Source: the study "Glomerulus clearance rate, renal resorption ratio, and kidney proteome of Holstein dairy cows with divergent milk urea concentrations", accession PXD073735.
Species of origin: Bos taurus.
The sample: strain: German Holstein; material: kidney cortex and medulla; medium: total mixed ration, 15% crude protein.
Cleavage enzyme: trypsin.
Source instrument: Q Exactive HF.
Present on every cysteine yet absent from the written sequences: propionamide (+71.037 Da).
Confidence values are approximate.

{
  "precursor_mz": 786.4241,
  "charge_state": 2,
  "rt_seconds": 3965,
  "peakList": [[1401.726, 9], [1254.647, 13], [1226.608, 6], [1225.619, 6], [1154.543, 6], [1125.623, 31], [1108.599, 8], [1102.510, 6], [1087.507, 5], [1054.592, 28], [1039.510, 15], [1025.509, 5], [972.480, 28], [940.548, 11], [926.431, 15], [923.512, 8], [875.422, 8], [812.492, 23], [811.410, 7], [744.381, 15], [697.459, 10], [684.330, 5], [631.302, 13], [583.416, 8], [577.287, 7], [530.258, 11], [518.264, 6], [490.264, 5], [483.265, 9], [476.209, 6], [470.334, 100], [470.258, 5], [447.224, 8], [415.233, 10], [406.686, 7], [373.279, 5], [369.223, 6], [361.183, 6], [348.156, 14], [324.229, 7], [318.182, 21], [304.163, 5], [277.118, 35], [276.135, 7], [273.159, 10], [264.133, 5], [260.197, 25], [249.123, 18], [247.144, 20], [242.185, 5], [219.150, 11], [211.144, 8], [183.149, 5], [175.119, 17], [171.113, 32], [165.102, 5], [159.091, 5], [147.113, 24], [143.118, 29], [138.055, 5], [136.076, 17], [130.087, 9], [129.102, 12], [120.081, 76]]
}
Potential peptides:
  AVFQ[+0.9840]ANQDNLPILK: very strong, 99%
Elemental formula: C71H114N18O22 | Monoisotopic mass: 1570.8355 Da | Mass error: -1.2 ppm | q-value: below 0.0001 | Protein match: Sodium/potassium-transporting ATPase subunit alpha-1 (ATP1A1, Q08DA1) | Protein positions: 429-442 | Organism: Bos taurus
Peak identities: 120.08 (imm F) | 129.10 (y1-H2O) | 130.09 (y1-NH3) | 143.12 (a2) | 147.11 (y1) | 171.11 (b2) | 183.15 (int LP-CO) | 211.14 (int LP) | 219.15 (int VF-CO) | 242.19 (y2-H2O) | 247.14 (int VF) | 249.12 (int FQ[+0.9840]-CO) | 260.20 (y2) | 277.12 (int FQ[+0.9840]) | 318.18 (b3) | 324.23 (int LPI) | 348.16 (int FQ[+0.9840]A) | 373.28 (y3) | 447.22 (b4) | 470.33 (y4) | 490.26 (a5) | 518.26 (b5) | 583.42 (y5) | 697.46 (y6) | 812.49 (y7) | 923.51 (y8-NH3) | 940.55 (y8) | 1054.59 (y9) | 1102.51 (b10) | 1108.60 (y10-NH3) | 1125.62 (y10) | 1401.73 (y12)